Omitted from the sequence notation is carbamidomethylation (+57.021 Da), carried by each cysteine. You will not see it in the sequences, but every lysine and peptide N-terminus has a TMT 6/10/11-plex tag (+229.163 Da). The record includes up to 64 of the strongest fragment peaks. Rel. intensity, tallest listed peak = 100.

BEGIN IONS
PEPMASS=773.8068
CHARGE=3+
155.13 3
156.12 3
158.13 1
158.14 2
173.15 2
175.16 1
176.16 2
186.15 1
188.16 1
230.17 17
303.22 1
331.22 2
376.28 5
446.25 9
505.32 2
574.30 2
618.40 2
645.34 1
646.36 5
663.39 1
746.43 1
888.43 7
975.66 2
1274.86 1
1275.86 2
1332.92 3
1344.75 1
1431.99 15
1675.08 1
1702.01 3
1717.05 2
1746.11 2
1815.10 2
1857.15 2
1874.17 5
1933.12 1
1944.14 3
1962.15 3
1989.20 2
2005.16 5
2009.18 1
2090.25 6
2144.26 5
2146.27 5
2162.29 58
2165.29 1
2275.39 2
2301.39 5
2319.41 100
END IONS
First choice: TDQAQDVKKIEK
Posterior probability: 99%
Chemical formula: C91[13C]16H183N21[15N]4O30
Calculated mass: 2318.3981 Da
Precursor mass error: +0.2 ppm
Share of listed intensity explained: 61%
Bond coverage: 10 of 11
Protein match: Signal recognition particle 9 kDa protein (SRP9, P49458)
Neutral mass: 2318.399 Da
Order not shown by the fragments: Q5-D6
Assigned peaks: y1+ (376.28), y2+ (505.32), y3+ (618.40), y4+ (975.66), y5+ (1332.92), y6+ (1431.99), y8+ (1675.08), y9+ (1746.11), y10+ (1874.17), y11+ (1989.20), b1+ (331.22), b2+ (446.25), b3+ (574.30), b4+ (645.34), b6+ (888.43), b8+ (1344.75), b9+ (1702.01), b10+ (1815.10), b11+ (1944.14), y10-NH3+ (1857.15), a1+ (303.22), parent+ (2319.41), cleaved tag (230.17)

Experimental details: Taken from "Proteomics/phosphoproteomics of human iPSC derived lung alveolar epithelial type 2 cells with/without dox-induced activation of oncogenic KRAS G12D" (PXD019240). In terms of species, the sample is from Homo sapiens. Proteolysis was carried out with trypsin. Spectrometer: Q Exactive HF-X. The peak lists were processed by MaxQuant, which moves fragments of known charge to their 1+ m/z.